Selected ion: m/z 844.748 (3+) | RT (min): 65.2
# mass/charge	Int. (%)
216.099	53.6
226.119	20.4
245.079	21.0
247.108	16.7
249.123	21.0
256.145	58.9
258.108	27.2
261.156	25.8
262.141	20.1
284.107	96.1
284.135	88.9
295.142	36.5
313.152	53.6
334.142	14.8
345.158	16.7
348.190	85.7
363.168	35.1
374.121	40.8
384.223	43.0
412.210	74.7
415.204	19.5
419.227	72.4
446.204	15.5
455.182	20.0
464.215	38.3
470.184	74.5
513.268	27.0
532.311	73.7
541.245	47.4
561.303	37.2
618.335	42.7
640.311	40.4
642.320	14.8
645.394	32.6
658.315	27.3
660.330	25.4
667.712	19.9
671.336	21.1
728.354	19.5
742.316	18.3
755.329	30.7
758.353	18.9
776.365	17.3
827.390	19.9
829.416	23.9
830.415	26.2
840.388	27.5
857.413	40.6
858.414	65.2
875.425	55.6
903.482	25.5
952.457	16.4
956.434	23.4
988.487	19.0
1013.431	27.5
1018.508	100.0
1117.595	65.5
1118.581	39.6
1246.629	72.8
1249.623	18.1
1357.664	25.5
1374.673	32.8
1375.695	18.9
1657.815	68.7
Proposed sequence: NTFTPTNVPWQEVDEEILASNK
How sure: near certain, 99%
Mods: none | Molecular formula: C112H170N28O39 | Theoretical neutral mass: 2531.2180 Da | Intensity explained: 50% | Cleavages seen: 14 of 21 | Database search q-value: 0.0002 | Precursor neutral mass: 2531.222 Da | Order not shown by the fragments: N1-T2, P5-N7, P9-W10, E12-V13, N21-K22
Ions assigned: y9 (1018.508); y3 (348.190); y5 (532.311); y11 (1246.629); y4 (419.227); y14 (1657.815); b8 (875.425); b2 (216.099); int. PTN (313.152); int. PWQE (541.245); int. DEE (374.121); b8-H2O (857.413); int. PWQEV (640.311); b4 (464.215); int. PTN-H2O (295.142); b3 (363.168); y12 (1374.673); y6 (645.394); int. QE (258.108); y2 (261.156); y8 (903.482); y12-NH3 (1357.664); y14++ (829.416); int. DE (245.079); int. TF (249.123); b7-H2O (758.353); b7 (776.365); b3-H2O (345.158); b4-H2O (446.204)

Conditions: Sample source (organism): Galleria mellonella. Proteins were cut into peptides with trypsin. Instrument | Q Exactive HF.